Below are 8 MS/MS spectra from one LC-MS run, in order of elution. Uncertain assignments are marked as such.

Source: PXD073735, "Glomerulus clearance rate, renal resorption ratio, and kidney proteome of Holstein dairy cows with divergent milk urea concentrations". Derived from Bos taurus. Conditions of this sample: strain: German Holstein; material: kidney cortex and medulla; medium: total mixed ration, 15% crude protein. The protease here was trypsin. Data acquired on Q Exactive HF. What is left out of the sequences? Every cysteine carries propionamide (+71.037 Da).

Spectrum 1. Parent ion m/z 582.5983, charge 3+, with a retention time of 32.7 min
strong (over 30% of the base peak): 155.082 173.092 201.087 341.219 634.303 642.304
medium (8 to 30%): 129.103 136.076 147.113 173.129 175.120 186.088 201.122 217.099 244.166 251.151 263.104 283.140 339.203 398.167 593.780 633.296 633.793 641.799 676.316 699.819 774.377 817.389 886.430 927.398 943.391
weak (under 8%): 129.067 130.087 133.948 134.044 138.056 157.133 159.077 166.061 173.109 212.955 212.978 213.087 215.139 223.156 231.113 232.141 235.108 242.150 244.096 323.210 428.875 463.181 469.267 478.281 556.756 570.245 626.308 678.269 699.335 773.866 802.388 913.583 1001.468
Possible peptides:
1. AEFDPGQDTYQH(+15.99)PPK 35%
Neutral mass: 1744.773 Da
Matched peaks:
ion	m/z
a2+	173.092
y3+	341.219
y11++	642.304
b2+	201.087
internal-PG	155.082
Y immonium	136.076
y2+	244.166
y1-H2O+	129.103
internal-DPGQ	398.167
y1+	147.113
y10++	593.780
internal-GQ	186.088
internal-PGQ	283.140
internal-FD	263.104
y11-NH3++	633.793
y12++	699.819
y11-H2O++	633.296
y9-NH3++	556.756
y8+	1001.468
internal-DP	213.087
internal-FD-CO	235.108
y3-H2O+	323.210
y1-NH3+	130.087
b4+	463.181

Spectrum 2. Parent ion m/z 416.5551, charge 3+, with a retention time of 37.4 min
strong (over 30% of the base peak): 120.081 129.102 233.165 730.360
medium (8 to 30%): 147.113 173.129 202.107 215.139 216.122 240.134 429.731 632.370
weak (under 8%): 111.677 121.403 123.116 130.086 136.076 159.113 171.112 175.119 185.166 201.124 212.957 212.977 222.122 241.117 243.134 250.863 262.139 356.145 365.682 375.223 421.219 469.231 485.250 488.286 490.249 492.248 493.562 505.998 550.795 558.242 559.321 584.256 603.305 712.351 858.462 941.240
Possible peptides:
1. FIEKPE(+14.02)DLDK 85%
Formula: C57H90N12O19 | Bond coverage: 7 of 9 | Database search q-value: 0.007 | Protein's organism: Bos taurus | Neutral mass: 1246.643 Da | Order not fixed by the main ion series: I2-E3, P5-E6
Matched peaks:
ion	m/z
F immonium	120.081
y1-H2O+	129.102
y6+	730.360
a2+	233.165
y1+	147.113
internal-IE-CO	215.139
y7++	429.731
internal-PE(+14.02)D	356.145
b8-NH3++	485.250
internal-PE(+14.02)DLD	584.256
y3+	375.223
y1-NH3+	130.086
y4+	490.249
y6++	365.682
y6-H2O+	712.351
internal-IE	243.134
internal-PE(+14.02)	241.117
y7+	858.462
y7-NH3++	421.219
y2+	262.139
internal-PE(+14.02)DL	469.231
y9++	550.795

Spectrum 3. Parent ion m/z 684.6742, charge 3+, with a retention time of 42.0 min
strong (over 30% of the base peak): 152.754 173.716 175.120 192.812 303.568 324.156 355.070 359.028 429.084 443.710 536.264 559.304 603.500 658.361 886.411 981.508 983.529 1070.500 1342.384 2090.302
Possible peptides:
1. KLECLPPEPSPDDPESVK isolated at M+1 60%
Neutral mass: 2051.001 Da (M+1 peak)
Matched peaks:
ion	m/z
b8+	981.508
y8+	886.411
y8++	443.710
y10+	1070.500
internal-PPE	324.156
y5+	559.304
b5+	658.361

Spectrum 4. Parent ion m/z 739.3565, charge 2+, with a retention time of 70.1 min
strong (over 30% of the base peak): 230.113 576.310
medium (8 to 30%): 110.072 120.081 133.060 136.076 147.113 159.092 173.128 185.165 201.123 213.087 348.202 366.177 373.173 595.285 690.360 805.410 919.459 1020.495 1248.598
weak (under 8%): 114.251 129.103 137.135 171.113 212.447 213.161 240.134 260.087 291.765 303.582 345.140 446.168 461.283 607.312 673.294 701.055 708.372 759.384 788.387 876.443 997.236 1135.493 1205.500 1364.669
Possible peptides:
1. LSGDWNPLHIDPN 99%
Formula: C66H96N18O21 | Bond coverage: 10 of 12 | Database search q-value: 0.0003 | Neutral mass: 1476.698 Da | Order not fixed by the main ion series: L1-S2, G3-D4
Matched peaks:
ion	m/z
y2+	230.113
internal-PLHID	576.310
y7+	805.410
W immonium	159.092
b11+	1248.598
b2+	201.123
a2+	173.128
internal-HID	366.177
y5+	595.285
y2-NH3+	213.087
y8+	919.459
b9+	1020.495
y1+	133.060
H immonium	110.072
b4+	373.173
internal-PLH	348.202
y6-H2O+	690.360
internal-PLHI	461.283
y3+	345.140
y7-NH3+	788.387
b6+	673.294
y6+	708.372
internal-SGD	260.087
b3-H2O+	240.134
internal-SGDW	446.168

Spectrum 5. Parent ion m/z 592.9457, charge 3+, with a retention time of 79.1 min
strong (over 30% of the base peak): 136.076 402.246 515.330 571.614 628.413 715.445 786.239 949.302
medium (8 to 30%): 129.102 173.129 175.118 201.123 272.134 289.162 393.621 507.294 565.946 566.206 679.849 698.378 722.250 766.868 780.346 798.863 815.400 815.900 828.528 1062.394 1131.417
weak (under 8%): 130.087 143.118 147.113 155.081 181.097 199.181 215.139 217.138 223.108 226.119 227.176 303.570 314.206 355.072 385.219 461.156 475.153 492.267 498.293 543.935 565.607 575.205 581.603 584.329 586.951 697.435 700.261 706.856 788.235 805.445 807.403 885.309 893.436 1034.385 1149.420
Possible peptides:
1. M(+15.99)PCTEDYLSLILNR with a sodium ion in place of a proton (+21.982 Da); the site is not settled 90%
Protein's organism: Bos taurus | Neutral mass: 1775.815 Da
Matched peaks:
ion	m/z
y6+	715.445
y4+	515.330
Y immonium	136.076
y3+	402.246
b6+	786.239
b7+	949.302
precursor-CH4SO+++	571.614
y5+	628.413
internal-LS-CO	173.129
y12++	766.868
y1+	175.118
y2+	289.162
y13++ 13C	815.900
internal-LS	201.123
y13++	815.400
y7+	828.528
y11++	679.849
b9-H2O+	1131.417
y2-NH3+	272.134
b8+	1062.394
b2-CH4SO+	181.097
internal-LI-CO	199.181
b9+	1149.420
b7-CH4SO+	885.309
internal-LSL	314.206
a8+	1034.385
y13+++	543.935
y3-NH3+	385.219
internal-LI	227.176
y6-H2O+	697.435

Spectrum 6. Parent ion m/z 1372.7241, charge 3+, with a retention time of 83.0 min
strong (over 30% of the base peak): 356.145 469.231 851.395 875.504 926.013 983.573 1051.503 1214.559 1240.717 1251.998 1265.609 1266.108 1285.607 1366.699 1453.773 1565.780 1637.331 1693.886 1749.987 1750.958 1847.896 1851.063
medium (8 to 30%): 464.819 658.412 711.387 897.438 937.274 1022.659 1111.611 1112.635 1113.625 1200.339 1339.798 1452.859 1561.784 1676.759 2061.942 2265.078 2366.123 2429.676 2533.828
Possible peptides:
1. SFQGPVLIGSSHGGVNIEDVAAETPEAIVKEPIDIVEGIK isolated at M+1 90%
Formula: C183H296N46O61 | Bond coverage: 10 of 39 | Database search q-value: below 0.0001 | Protein's organism: Bos taurus | Neutral mass: 4115.150 Da (M+1 peak) | Order not fixed by the main ion series: S1-L7, G9-E23, P25-A27, P32-D34, I35-K40
Matched peaks:
ion	m/z
y32++	1637.331
y16+	1749.987
y16++	875.504
y9+	983.573
y11+	1240.717
y33++	1693.886
precursor-NH3+++	1366.699
y17++	926.013
y17+	1851.063
y6+	658.412
y12+	1339.798
b23+	2265.078
b24+	2366.123
b7-H2O+	711.387
y10+	1112.635
y13+	1452.859

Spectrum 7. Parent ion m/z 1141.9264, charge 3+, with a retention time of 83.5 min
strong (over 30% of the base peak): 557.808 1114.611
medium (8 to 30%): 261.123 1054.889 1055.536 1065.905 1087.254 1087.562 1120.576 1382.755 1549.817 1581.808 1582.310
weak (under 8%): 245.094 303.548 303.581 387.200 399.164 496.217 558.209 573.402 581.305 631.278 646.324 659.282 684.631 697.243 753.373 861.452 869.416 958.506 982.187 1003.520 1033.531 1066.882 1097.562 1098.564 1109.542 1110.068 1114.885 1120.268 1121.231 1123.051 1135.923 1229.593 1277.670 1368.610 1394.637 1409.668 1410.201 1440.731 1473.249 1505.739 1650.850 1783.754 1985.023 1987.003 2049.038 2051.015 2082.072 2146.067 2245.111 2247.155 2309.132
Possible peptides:
1. YPPGPM(+15.99)PLPVLGNLLQVDFEDPRPSFNQLR isolated at M+1 45%
2. YPP(+15.99)GPMPLPVLGNLLQVDFEDPRPSFNQLR isolated at M+1 15%
Localization is not certain.
Neutral mass: 3422.757 Da (M+1 peak)
Matched peaks, taking the likeliest candidate:
ion	m/z
y9++	557.808
y9+	1114.611
y28++ 13C	1582.310
b2+	261.123
y24++	1382.755
y28-CH4SO++	1549.817
y28++	1581.808
y12++	753.373
y22++	1277.670
b21+	2309.132
y7+	861.452
y12+	1505.739
y19+	2245.111
y9-NH3+ 13C	1098.564
b8+	869.416
precursor-NH3+++	1135.923
y19++	1123.051
b6+	659.282
y9-NH3+	1097.562
internal-PGPM(+15.99)	399.164
internal-PPGPM(+15.99)	496.217
internal-PM(+15.99)	245.094

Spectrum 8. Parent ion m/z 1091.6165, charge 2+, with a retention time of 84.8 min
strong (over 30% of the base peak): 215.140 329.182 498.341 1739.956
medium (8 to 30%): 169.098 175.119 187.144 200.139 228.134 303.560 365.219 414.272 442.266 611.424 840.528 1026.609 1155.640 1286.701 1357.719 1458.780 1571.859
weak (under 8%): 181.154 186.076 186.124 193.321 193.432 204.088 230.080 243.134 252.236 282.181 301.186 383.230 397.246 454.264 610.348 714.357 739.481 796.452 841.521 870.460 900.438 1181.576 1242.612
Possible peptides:
1. TLNIPALTAMEWTQLPLLR isolated at M+1 99%
Formula: C100H165N25O27S | Bond coverage: 14 of 18 | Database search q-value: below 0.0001 | Protein's organism: Bos taurus | Neutral mass: 2181.218 Da (M+1 peak) | Order not fixed by the main ion series: T1-L2, P5-A6, P16-L18
Matched peaks:
ion	m/z
y15+	1739.956
b3+	329.182
y4+	498.341
b2+	215.140
y12+	1458.780
internal-LN-CO	200.139
y8+	1026.609
y11+	1357.719
a4+	414.272
a2+	187.144
y10+	1286.701
y9+	1155.640
b4+	442.266
y1+	175.119
y7+	840.528
internal-LN	228.134
y5+	611.424
internal-PA	169.098
y13+	1571.859
y6+	739.481
internal-IPA	282.181
a3+	301.186
internal-PALT	383.230
internal-PALTA	454.264
b6+	610.348